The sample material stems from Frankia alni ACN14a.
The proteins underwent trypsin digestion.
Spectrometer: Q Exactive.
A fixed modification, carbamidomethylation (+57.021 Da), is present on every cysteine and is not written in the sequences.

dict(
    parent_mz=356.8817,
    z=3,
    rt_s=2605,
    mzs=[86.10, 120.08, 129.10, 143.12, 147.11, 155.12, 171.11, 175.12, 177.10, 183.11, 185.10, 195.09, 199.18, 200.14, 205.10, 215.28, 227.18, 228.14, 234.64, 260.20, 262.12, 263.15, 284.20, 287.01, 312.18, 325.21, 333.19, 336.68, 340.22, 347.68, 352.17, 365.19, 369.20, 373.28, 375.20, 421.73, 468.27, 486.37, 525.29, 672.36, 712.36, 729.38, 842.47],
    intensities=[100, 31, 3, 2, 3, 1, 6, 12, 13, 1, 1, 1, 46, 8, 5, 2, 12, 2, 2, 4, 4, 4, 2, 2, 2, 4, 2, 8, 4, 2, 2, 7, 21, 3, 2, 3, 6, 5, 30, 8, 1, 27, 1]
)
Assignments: immonium L/I (86.10), a2 (199.18), immonium F (120.08), y5 (525.29), y7 (729.38), y3 (369.20), int. GF-CO (177.10), b2 (227.18), y1 (175.12), y6 (672.36), y6 2+ (336.68), y7 2+ (365.19), y4 (468.27), int. LG (171.11), int. GF (205.10), y5 2+ (263.15), int. GFG (262.12), y8 2+ (421.73), int. LG-CO (143.12), y3-NH3 (352.17), y2 (312.18), int. LGFG (375.20), int. LLG (284.20), y4 2+ (234.64), y8 (842.47), int. GH (195.09), y3 2+ (185.10)
Possible peptides:
1) LLLGFGVGHR	high, 99%
Chemical formula: C50H81N15O11; Calculated mass: 1067.6240 Da; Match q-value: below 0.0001; Precursor neutral mass: 1067.623 Da